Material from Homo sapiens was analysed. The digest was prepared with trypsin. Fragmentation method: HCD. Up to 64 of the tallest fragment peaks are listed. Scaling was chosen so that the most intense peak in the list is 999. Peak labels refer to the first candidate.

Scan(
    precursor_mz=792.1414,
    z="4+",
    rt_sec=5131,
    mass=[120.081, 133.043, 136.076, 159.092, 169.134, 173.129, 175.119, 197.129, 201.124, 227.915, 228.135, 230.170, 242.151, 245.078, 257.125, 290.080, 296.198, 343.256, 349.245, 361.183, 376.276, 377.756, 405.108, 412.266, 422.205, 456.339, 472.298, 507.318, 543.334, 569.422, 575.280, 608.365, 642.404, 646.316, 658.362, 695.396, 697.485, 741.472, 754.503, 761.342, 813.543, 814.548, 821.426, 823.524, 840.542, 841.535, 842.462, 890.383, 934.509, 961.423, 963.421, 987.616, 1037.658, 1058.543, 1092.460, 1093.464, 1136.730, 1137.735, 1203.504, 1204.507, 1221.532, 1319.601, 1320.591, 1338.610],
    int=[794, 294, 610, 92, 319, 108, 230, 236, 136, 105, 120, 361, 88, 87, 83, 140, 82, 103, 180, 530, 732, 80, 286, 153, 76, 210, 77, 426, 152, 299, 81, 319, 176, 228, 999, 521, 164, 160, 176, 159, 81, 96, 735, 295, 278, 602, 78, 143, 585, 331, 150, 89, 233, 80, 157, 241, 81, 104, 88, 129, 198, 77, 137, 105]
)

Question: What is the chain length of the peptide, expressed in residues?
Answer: Length: 23 residues.

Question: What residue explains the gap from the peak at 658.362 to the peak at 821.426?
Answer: The gap is 163.064, which matches tyrosine (Y), residue mass 163.063.

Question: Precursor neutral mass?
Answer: That works out to 3164.536 Da: (m/z − 1.00728) × 4.

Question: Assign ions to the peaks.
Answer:
y1	376.276
y2	507.318
y3	608.365
y4	695.396
y5	842.462
y7	1058.543
b2	472.298
b3	543.334
b4	658.362
b5	821.426
b6	934.509
b9	1338.610
b9-H2O	1320.591
LS-CO internal	173.129
LS internal	201.124
QL internal	242.151
ED internal	245.078
QQ internal	257.125
C[Carbamidomethyl]E internal	290.080
C[Carbamidomethyl]ED internal	405.108
Imm-F	120.081
Imm-C(cam)	133.043
Imm-Y	136.076
tag ion	230.170

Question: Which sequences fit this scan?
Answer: [TMT6plex]-ELADYLC[Carbamidomethyl]EDAQQLSLEDTFSTMK[TMT6plex] [almost certain, 99%]

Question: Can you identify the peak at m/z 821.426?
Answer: The peak at m/z 821.426 is assigned to b5, which represents the first 5 residues (ELADY), charge 1+.

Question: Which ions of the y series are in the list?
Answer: y1, y2, y3, y4, y5 and y7.

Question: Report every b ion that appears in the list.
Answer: b2, b3, b4, b5, b6 and b9.

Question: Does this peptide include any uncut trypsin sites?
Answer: Missed cleavages: none.